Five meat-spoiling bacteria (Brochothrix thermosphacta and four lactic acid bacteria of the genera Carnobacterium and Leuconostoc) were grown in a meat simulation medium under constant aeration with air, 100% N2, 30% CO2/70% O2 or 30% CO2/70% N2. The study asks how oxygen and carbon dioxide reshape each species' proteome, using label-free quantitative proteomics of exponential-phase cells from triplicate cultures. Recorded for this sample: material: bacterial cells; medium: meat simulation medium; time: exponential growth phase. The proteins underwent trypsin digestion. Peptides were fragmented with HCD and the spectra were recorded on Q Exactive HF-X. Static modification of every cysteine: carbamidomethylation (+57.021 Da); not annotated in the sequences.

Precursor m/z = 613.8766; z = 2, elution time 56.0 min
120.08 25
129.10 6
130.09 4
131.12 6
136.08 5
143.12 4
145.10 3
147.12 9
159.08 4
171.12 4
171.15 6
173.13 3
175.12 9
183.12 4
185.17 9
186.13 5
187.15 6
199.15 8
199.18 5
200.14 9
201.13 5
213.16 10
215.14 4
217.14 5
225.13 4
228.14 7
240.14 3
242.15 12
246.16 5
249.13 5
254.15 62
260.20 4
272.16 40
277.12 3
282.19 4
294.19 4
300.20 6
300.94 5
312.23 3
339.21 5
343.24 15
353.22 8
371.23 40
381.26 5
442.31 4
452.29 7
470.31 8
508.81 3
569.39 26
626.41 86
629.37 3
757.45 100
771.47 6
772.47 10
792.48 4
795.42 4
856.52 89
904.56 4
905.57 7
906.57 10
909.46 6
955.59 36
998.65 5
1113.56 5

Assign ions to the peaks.
159.08: b2
171.15: int VV-CO
173.13: int SI-CO
175.12: y1
183.12: int SI-H2O
185.17: int IV-CO
199.15: int VV
201.13: int SI
213.16: int IV
246.16: y2
254.15: b3-H2O
272.16: b3
282.19: int SIV-H2O
300.20: int SIV
312.23: int IVV
343.24: a4
353.22: b4-H2O
371.23: b4
381.26: int GPLL
442.31: a5
452.29: b5-H2O
470.31: b5
569.39: y5
626.41: y6
757.45: y7
856.52: y8
955.59: y9

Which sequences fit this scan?
#1 ASIVVMGPLLAR (confident)

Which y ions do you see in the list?
y1, y2, y5, y6, y7, y8 and y9.

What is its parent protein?
UDP-N-acetylglucosamine 1-carboxyvinyltransferase (murA, A0AAW8R974, Carnobacterium divergens), residues 96 to 107 (not unique: other genes encoding it, 1).